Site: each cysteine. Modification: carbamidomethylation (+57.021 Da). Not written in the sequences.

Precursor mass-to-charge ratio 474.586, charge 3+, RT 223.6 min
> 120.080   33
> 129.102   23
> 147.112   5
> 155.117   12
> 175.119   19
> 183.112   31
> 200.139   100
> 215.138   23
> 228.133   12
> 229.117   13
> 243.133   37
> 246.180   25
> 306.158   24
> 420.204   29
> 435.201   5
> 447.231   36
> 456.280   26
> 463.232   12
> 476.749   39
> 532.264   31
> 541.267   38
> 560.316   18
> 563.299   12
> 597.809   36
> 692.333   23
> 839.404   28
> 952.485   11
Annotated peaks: immonium F (120.080); y1 (175.119); a2 (200.139); int LE-CO (215.138); b2 (228.133); int LE (243.133); y2 (306.158); y6^2 (420.204); y3 (435.201); y7^2 (476.749); y8-H2O^2 (532.264); y8^2 (541.267); y4 (563.299); y9^2 (597.809); y5 (692.333); y6 (839.404); y7 (952.485)
Candidate: NLLELFEKEMR (0.99)
Modified residues: none
Chemical formula: C63H104N16O19S
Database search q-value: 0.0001
Protein: L-lactate dehydrogenase (lldD, Q88DT3)
Taxon: Pseudomonas putida
Measured neutral mass: 1420.736 Da
Residues the ladder does not order: N1-L2

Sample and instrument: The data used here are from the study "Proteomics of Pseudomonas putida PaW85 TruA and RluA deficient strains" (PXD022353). The sample analysed here came from Pseudomonas putida KT2440. Experimental condition: strain: PaW85 (KT2440 isogenic); material: whole cells; genotype: truA deletion; medium: M9 glucose + casamino acids; time: mid-log phase. Protease for the digest: trypsin. Instrument of acquisition: LTQ Orbitrap XL.